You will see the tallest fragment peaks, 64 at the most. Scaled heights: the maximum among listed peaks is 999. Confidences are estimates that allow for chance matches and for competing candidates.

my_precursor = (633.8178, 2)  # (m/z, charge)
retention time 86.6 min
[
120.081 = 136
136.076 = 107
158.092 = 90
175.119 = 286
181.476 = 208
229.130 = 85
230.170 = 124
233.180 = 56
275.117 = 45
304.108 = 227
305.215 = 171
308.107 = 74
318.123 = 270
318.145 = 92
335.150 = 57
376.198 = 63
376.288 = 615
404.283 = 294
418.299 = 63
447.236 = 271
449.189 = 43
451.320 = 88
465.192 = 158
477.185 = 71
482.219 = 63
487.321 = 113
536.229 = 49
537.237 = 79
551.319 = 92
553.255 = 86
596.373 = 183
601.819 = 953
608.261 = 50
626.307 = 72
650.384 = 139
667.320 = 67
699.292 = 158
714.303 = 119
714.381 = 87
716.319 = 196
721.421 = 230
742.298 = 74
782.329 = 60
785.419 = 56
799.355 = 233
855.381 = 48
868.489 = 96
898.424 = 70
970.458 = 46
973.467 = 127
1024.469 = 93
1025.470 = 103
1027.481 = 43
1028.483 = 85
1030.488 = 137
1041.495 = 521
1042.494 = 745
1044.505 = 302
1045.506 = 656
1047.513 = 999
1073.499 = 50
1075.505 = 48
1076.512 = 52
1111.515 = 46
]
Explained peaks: Imm-F 120.081 | Imm-Y 136.076 | y1-NH3 158.092 | y1 175.119 | tag ion 305.215 | y2-NH3 318.123 | y2 335.150 | a1 376.288 | b1 404.283 | y3-NH3 465.192 | y3 482.219 | b2-CH4SO 487.321 | y4-NH3 536.229 | b2 551.319 | y4 553.255 | p-CH4SO^2+ 601.819 | b3-CH4SO 650.384 | y5-NH3 699.292 | b3 714.381 | y5 716.319 | b4-CH4SO 721.421 | b4 785.419 | y6-CH4SO 799.355 | b5-CH4SO 868.489
Likeliest peptide: [TMTpro]-VM[Oxidation]YAFC[Carbamidomethyl]R (confident)
Chemical formula: C50[13C]7H88N12[15N]2O14S2
Calculated mass: 1265.6221 Da
Precursor error: -0.9 ppm
Cleavages seen: 6 of 6
Neutral mass: 1265.621 Da
Order not fixed by the main ion series: none

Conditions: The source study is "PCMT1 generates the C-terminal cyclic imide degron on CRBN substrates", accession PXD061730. Species in the dataset: Homo sapiens and Mus musculus. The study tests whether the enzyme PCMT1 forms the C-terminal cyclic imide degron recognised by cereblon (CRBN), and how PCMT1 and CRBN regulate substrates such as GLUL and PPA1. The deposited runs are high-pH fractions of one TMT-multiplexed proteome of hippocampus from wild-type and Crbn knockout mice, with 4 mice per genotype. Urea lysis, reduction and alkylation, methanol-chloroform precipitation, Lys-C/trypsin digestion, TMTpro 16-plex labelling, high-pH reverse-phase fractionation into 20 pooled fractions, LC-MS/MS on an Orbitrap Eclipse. The sample: run type: fraction series; material: hippocampus; tmt channels: wild type and Crbn knockout mice (4 each); fraction: 10. Digestion of the proteins employed trypsin. Spectra were acquired by HCD fragmentation; the instrument was Orbitrap Eclipse.